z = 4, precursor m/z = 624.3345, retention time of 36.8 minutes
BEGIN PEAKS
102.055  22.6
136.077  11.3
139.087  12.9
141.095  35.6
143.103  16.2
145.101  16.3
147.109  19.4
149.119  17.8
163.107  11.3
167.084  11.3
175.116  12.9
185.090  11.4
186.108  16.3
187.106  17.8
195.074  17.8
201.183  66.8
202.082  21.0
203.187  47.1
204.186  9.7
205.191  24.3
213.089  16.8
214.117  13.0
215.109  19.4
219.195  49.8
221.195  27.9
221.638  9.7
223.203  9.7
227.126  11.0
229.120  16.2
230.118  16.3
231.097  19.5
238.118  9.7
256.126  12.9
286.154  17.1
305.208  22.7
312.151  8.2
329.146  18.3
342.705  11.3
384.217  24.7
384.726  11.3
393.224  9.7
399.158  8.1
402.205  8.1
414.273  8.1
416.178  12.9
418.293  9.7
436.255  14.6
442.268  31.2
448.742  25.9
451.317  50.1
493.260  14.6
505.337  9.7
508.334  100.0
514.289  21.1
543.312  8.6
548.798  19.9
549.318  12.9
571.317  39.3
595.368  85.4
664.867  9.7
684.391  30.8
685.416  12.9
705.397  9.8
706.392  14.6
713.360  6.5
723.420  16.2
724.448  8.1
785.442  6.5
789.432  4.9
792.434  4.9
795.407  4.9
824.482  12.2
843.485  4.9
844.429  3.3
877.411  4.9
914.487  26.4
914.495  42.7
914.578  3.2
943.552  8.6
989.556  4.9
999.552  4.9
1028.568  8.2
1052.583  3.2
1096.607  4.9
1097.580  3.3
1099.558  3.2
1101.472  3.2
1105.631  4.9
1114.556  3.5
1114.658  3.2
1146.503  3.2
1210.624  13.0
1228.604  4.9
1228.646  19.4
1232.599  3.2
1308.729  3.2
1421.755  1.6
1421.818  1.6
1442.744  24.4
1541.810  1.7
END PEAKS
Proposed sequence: (+304.21)-HELTEISNVDVETQSGK(+304.21)
Match probability: 0.99
Modifications: an iTRAQ 8-plex tag on the N-terminus and an iTRAQ 8-plex tag on K17; Chemical formula: C92[13C]14H176N28[15N]2O38; Monoisotopic mass: 2493.3172 Da; Error: -3.3 ppm; Intensity explained: 42%; Bonds covered: 14 of 16; Source protein: Neuroblast differentiation-associated protein AHNAK (AHNAK, Q09666); Protein positions: 187-203; Organism: Homo sapiens; Measured neutral mass: 2493.309 Da; Residues whose order the peaks leave open: S7-N8, V9-D10
Ion assignments: 102.055: imm E, 221.638: b1++, 329.146: internal NVD, 342.705: b3++, 384.217: b4-H2O++, 393.224: b4++, 414.273: a1+, 416.178: internal SNVD, 442.268: b1+, 448.742: b5-H2O++, 451.317: y1+, 508.334: y2+, 514.289: b6++, 543.312: a2+, 548.798: b7-H2O++, 571.317: b2+, 595.368: y3+, 684.391: b3+, 706.392: y4-NH3+, 713.360: b10-NH3++, 723.420: y4+, 785.442: b4+, 824.482: y5+, 914.487: b5+, 1052.583: y7+, 1096.607: b7-H2O+, 1210.624: b8-H2O+, 1228.646: b8+, 1442.744: b10+, 1541.810: b11+

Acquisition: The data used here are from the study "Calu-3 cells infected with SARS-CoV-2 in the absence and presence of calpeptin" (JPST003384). The sample originates from Homo sapiens. Peptides were produced with trypsin as the protease. MS/MS acquired on TripleTOF 5600.